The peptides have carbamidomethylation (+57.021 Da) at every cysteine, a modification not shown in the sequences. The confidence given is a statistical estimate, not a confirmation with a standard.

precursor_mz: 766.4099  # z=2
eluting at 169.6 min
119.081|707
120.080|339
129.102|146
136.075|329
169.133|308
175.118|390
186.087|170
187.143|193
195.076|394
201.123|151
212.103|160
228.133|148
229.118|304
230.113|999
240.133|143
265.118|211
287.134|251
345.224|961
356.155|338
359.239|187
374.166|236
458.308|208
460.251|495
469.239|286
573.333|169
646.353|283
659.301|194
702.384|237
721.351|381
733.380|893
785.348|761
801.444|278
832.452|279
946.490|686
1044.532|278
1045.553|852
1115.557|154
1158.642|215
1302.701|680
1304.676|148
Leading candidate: TQGSIVNVSSVN(+0.98)GLR
Chance of being right: 99%
Alternative assignments: none in contention
PTMs: deamidation on N12
Calculated monoisotopic mass: 1530.8002 Da
Error: +3.3 ppm
Share of listed intensity explained: 57%
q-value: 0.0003
Source protein: Uncharacterized protein (TRIADDRAFT_63298, B3RXK7)
Order not shown by the fragments: T1-Q2, S10-V11, G13-L14
Interpreted peaks:
mz,ion
230.113,b2
345.224,y3
733.380,y7
1045.553,y10
946.490,y9
1302.701,y13
460.251,y4
175.118,y1
356.155,b4-H2O
469.239,b5-H2O
646.353,y6
832.452,y8
287.134,b3
374.166,b4
1158.642,y11
186.087,internal QG
212.103,b2-H2O
201.123,internal SI

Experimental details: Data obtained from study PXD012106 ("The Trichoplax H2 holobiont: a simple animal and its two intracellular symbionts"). The sample was prepared from Trichoplax sp. H2. Sample details: material: whole animals. The protein sample was treated with trypsin for digestion. The measurements used Q Exactive as the mass spectrometer and HCD for fragmentation.